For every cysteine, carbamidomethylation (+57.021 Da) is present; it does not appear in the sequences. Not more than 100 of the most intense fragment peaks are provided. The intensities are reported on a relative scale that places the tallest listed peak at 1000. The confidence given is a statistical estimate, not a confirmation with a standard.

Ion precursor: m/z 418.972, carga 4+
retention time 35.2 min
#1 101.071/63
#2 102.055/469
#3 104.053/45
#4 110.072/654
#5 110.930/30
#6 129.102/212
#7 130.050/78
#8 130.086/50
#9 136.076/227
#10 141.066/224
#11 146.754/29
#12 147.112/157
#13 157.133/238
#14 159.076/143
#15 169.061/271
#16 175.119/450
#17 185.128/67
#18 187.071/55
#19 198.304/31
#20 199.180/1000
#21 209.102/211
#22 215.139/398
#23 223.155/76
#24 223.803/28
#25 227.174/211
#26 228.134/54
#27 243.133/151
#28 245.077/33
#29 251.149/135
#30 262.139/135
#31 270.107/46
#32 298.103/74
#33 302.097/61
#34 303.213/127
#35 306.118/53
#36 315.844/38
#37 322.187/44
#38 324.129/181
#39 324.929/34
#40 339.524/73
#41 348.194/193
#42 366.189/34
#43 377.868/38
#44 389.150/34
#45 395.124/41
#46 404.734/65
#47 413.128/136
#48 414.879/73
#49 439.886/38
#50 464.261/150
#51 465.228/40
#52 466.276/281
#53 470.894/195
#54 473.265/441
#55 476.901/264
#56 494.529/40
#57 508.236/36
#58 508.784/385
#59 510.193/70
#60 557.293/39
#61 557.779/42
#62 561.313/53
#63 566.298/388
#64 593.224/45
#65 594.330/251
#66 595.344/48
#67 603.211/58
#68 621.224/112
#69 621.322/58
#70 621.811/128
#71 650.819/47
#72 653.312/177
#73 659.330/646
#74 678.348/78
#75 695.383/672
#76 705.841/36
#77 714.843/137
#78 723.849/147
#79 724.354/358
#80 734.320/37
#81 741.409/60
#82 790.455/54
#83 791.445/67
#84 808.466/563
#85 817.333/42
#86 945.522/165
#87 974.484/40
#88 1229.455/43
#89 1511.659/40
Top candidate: LLEGEDAHLTQYK[Formyl]K
Certainty: 0.80
What each peak is: 147.112 is y(1); 466.276 is y(3); 594.330 is y(4); 695.383 is y(5); 348.194 is y(5)²⁺; 808.466 is y(6); 404.734 is y(6)²⁺; 945.522 is y(7); 473.265 is y(7)²⁺; 315.844 is y(7)³⁺; 508.784 is y(8)²⁺; 339.524 is y(8)³⁺; 566.298 is y(9)²⁺; 377.868 is y(9)³⁺; 659.330 is y(11)²⁺; 439.886 is y(11)³⁺; 723.849 is y(12)²⁺; 227.174 is b(2); 129.102 is y(1)-H2O; 130.086 is y(1)-NH3; 678.348 is y(5)-NH3; 790.455 is y(6)-H2O; 791.445 is y(6)-NH3; 464.261 is y(7)-H2O²⁺; 557.293 is y(9)-H2O²⁺; 557.779 is y(9)-NH3²⁺; 621.811 is y(10)-H2O²⁺; 650.819 is y(11)-NH3²⁺; 714.843 is y(12)-H2O²⁺; 199.180 is a(2); 159.076 is internal-EG-CO; 169.061 is internal-EG-H2O; 187.071 is internal-EG; 215.139 is internal-LT; 245.077 is internal-ED; 322.187 is internal-AHL; 101.071 is imm(Q); 102.055 is imm(E); 110.072 is imm(H); 136.076 is imm(Y)

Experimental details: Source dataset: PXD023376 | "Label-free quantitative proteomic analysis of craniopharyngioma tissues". The sample was taken from Homo sapiens. Proteins were proteolysed with trypsin. The instrument in this experiment was Q Exactive Plus; ions were fragmented by HCD.